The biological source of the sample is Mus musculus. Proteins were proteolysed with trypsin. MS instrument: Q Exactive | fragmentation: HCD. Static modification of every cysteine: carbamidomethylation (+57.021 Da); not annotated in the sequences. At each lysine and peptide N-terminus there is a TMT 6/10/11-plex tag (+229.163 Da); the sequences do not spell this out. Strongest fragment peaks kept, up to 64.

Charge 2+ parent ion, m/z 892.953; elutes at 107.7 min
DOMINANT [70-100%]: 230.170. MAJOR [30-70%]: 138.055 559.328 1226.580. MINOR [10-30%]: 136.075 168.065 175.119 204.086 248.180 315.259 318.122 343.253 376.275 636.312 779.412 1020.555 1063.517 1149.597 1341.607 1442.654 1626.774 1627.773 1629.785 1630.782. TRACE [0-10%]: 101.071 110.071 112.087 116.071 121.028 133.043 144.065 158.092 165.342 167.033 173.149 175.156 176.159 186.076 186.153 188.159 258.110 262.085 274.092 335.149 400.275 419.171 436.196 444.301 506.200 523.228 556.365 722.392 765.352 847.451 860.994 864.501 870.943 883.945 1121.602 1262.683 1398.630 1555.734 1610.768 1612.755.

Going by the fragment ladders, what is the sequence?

For the precursor at m/z 892.953 in charge state 2+, the neutral mass is 1783.891 Da.

Here is the y series, read from the C-terminus and starting from water plus a proton (19.018):
y1 175.119: +156.101 = R
y2 335.149: +160.030 = C(+57.02)
y3 436.196: +101.047 = T
y4 523.228: +87.032 = S
y5 636.312: +113.084 = L/I
y6 765.352: +129.040 = E
y? 1063.517: +298.165 = a stretch of undetermined residues
y? 1226.580: +163.063 = Y
y? 1341.607: +115.027 = D
y? 1442.654: +101.047 = T
Interval from the last y ion to the full peptide (MH+): 342.24 = L/I with the terminal +229.16

From a start of one proton (1.007), the b ions read from the N-terminal end:
b1 343.253: +342.246 = L/I with the terminal +229.16
b2 444.301: +101.048 = T
b3 559.328: +115.027 = D
b4 722.392: +163.064 = Y
b5 779.412: +57.020 = G
b7 1020.555: +241.143 = a gap that could be L/I + Q
b8 1149.597: +129.042 = E
b9 1262.683: +113.086 = L/I

Sequence with mass gaps: LTDYG{241.143}ELSTCR. Leu and Ile weigh the same, so both are written L.

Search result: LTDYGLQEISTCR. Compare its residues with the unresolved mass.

LQ accounts for the 241.143 gap (calc. 241.143).
Whole peptide: calculated 1783.898 Da, measured 1783.891.

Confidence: almost certain
Interpreted peaks: cleaved tag (230.170), b3 (559.328), y10 (1226.580), b1 (343.253), y1 (175.119), a1 (315.259), b5 (779.412), y12 (1442.654), b8 (1149.597), y5 (636.312), b7 (1020.555), y2-NH3 (318.122), Imm-Y (136.075), y9 (1063.517), y11 (1341.607), b2 (444.301), y4 (523.228), b4 (722.392), Imm-R-NH3 (112.087), Imm-Q (101.071), Imm-C(cam) (133.043), b9 (1262.683), precursor-H2O^2 (883.945), y2 (335.149), int QE (258.110), y3-NH3 (419.171), y1-NH3 (158.092), y4-NH3 (506.200), y6 (765.352), a8 (1121.602), y3 (436.196), int TC (262.085)